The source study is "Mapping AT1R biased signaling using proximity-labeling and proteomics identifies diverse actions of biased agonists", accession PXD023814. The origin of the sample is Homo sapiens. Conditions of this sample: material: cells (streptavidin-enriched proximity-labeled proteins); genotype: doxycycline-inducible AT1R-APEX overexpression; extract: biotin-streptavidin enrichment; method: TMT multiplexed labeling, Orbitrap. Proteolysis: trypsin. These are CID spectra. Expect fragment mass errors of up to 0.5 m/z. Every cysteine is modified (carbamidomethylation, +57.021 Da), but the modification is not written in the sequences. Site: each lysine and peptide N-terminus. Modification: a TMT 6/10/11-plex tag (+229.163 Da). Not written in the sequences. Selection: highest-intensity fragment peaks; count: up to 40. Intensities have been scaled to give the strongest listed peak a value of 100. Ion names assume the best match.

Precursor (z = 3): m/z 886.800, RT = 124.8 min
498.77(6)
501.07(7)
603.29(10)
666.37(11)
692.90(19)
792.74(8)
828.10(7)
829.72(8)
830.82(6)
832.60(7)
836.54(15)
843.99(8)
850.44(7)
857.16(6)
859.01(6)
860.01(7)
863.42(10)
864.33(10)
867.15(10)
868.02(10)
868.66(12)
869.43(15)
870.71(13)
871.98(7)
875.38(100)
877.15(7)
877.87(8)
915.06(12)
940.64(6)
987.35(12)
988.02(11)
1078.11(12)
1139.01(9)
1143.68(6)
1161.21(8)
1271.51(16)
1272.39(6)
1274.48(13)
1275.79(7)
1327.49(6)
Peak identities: y5 603.29, y9 987.35, y13 1327.49, y14++ 692.90, b10 1274.48, b11++ 666.37, b15++ 836.54, b20++ 1078.11
Suggested sequence: EPLAGTSEFLGPDGAGVEVVIESR
Certainty: about even
Precursor neutral mass: 2657.378 Da